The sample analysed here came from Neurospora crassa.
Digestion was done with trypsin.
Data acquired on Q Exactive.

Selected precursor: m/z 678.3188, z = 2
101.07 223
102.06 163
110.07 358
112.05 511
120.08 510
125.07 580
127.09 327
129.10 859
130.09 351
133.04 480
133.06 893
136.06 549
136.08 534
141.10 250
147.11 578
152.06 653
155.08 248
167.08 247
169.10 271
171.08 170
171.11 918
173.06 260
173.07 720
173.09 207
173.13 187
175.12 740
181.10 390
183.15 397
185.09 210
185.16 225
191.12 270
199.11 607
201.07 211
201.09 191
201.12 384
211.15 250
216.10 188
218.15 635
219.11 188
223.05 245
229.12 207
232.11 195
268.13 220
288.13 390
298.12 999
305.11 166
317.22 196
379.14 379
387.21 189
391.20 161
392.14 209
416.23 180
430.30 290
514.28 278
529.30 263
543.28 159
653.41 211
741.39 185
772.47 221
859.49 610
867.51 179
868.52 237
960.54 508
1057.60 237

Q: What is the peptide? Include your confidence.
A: S[Phospho]MPTSGAVDLVAK [high]

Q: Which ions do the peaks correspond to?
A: 298.12 b3-H3PO4, 129.10 y1-H2O, 218.15 y2, 859.49 y9, 147.11 y1, 960.54 y10, 201.12 y2-NH3, 130.09 y1-NH3, 430.30 y4, 529.30 y11++, 1057.60 y11, 201.07 b2-H3PO4, 317.22 y3, 216.10 int SGA